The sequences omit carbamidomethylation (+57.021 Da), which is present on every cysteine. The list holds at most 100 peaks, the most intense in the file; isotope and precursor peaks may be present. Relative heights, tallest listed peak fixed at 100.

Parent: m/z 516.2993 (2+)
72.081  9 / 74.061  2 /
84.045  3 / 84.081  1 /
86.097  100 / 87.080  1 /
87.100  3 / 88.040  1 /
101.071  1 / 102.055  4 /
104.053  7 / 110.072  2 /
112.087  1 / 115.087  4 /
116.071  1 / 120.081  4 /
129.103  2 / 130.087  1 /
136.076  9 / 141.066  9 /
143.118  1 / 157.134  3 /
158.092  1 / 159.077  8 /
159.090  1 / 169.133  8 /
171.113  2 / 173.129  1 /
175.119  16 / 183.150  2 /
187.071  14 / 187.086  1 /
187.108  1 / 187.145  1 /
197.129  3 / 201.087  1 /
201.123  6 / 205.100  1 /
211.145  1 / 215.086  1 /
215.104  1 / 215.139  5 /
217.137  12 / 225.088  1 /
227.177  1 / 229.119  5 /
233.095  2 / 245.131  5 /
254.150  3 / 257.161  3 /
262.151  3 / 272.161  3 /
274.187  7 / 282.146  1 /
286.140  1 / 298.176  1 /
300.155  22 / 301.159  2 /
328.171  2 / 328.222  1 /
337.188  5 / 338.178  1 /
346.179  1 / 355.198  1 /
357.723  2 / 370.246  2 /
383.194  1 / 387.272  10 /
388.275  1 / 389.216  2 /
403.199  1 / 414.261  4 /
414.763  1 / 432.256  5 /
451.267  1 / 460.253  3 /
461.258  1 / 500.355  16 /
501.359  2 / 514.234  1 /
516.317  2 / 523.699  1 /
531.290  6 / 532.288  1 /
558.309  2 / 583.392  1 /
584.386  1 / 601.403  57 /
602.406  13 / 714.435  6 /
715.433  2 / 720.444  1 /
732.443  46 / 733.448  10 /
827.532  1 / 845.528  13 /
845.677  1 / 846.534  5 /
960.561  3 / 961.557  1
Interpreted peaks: no ion series assigned
Call: no peptide assigned
Measured neutral mass: 1030.584 Da

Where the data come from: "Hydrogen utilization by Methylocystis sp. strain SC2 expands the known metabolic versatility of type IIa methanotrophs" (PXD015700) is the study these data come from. The sample was taken from Methylocystis hydrogenophila. The sample: strain: SC2; material: cells. For digestion, trypsin was used. Spectra from Q Exactive.